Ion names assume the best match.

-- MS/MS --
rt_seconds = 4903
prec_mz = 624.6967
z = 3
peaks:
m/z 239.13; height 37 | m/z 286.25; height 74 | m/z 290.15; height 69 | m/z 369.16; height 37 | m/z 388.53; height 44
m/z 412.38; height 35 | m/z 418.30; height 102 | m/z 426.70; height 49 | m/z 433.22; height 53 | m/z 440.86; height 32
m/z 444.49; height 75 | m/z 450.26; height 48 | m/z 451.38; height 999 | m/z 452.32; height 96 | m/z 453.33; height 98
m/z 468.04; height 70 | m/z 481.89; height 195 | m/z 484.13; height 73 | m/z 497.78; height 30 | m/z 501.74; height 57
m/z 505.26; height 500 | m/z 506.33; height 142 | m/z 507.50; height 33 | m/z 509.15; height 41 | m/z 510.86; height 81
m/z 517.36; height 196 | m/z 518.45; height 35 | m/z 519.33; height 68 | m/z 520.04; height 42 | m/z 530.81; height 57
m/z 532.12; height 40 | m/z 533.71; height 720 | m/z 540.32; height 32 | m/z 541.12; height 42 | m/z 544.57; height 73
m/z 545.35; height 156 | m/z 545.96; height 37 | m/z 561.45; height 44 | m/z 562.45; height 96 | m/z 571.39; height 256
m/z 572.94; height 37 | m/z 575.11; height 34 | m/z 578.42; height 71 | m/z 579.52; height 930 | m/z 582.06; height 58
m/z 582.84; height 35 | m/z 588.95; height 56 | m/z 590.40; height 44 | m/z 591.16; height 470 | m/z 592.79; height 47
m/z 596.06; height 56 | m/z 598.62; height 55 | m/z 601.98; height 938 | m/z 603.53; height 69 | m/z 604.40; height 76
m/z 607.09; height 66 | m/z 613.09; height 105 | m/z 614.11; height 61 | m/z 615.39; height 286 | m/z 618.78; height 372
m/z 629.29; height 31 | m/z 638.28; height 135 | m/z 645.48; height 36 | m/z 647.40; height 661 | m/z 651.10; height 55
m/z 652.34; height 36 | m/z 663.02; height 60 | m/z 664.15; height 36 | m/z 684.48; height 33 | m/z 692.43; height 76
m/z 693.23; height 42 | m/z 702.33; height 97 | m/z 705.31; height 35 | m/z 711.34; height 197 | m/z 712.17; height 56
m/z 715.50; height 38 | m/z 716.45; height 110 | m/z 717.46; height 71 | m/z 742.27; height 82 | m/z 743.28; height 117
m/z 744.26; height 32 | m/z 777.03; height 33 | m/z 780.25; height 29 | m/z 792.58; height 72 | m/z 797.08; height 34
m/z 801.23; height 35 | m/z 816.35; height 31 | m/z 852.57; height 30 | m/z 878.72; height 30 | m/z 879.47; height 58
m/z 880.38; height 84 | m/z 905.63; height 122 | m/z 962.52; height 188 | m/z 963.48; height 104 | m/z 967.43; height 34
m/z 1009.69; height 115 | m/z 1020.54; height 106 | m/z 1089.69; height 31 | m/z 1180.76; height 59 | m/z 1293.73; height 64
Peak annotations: 451.38 is y1 | 579.52 is y2 | 692.43 is y3 | 852.57 is y4 | 418.30 is b1 | 517.36 is b2 | 604.40 is b3 | 792.58 is b5 | 905.63 is b6 | 453.33 is b6^2 | 1020.54 is b7 | 510.86 is b7^2 | 1180.76 is b8 | 591.16 is b8^2 | 1293.73 is b9 | 647.40 is b9^2 | 711.34 is b10^2 | 562.45 is y2-17 | 638.28 is b9-18^2 | 702.33 is b10-18^2 | 618.78 is precursor-18^3 | 452.32 is y1 M+1 | 518.45 is b2 M+1 | 693.23 is y3 M+1
Hits:
  (+304.21)-IVSTSLDC(+57.02)LQK(+304.21) (prob. 99%)
PTMs: a TMTpro tag on the N-terminus, carbamidomethylation on C8 and a TMTpro tag on K11; Chemical formula: C69[13C]14H144N16[15N]4O25S; Monoisotopic mass: 1871.0683 Da; Error: -0.0 ppm; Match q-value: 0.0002; Measured neutral mass: 1871.068 Da; Order taken from the database: T4-S5

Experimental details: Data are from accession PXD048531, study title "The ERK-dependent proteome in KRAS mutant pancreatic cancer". Sample: Homo sapiens. The peptides result from digestion with trypsin. Peptides were fragmented with CID and the spectra were recorded on Orbitrap Fusion Lumos. The fragment scans are low resolution (about ±0.5 m/z).